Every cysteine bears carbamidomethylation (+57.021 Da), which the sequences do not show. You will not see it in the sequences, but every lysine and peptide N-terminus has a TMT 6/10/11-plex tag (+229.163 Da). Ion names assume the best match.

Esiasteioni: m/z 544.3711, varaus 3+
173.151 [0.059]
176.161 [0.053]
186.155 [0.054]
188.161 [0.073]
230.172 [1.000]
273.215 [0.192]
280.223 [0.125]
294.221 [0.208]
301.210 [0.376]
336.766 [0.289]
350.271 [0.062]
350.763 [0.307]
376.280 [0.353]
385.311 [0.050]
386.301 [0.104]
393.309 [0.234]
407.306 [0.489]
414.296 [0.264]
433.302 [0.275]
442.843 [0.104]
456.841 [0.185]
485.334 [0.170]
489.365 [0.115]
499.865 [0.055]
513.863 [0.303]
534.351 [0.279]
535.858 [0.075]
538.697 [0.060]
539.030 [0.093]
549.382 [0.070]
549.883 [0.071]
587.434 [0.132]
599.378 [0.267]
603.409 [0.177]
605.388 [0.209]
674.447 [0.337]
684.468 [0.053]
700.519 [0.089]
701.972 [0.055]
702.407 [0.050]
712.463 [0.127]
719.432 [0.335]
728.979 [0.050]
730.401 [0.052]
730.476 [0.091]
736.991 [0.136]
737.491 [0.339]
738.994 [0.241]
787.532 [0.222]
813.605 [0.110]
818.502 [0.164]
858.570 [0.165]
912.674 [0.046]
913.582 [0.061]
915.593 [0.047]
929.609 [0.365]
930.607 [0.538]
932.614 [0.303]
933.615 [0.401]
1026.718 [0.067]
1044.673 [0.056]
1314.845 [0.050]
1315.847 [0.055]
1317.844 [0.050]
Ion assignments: 230.172 (cleaved tag), 294.221 (b1^2), 350.763 (b2^2), 376.280 (y1), 407.306 (b3^2), 433.302 (y2), 456.841 (b4^2), 513.863 (b5^2), 534.351 (y3), 538.697 (p-NH3^3), 539.030 (p-NH3^3 iso1), 549.382 (b6^2), 549.883 (b6^2 iso1), 587.434 (b1), 605.388 (y4), 700.519 (b2), 702.407 (y5-NH3), 719.432 (y5), 813.605 (b3), 818.502 (y6), 912.674 (b4), 913.582 (y7-H2O), 1026.718 (b5), 1044.673 (y8)
Best candidate: KILVNATGK
Chance of being right: 99%
Elemental formula: C66[13C]12H138N15[15N]3O18
Theoretical neutral mass: 1630.0750 Da
Error: +10.1 ppm
Share of listed intensity explained: 43%
Bonds covered: 8 of 8
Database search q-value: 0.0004
Organism: Desulfitobacterium hafniense
Specificity: one end was not made by the enzyme
Residues the ladder does not order: none

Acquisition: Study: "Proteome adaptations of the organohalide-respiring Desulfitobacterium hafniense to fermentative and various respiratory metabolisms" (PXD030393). The analysed material came from Desulfitobacterium hafniense DCB-2. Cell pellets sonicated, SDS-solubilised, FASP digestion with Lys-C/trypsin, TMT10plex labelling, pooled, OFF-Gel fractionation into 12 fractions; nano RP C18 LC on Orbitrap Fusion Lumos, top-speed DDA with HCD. Conditions of this sample: strain: DCB-2; material: cells; extract: OFF-Gel peptide fraction; fraction: 12. Protease for the digest: trypsin. Instrument and fragmentation method: Orbitrap Fusion Lumos, HCD.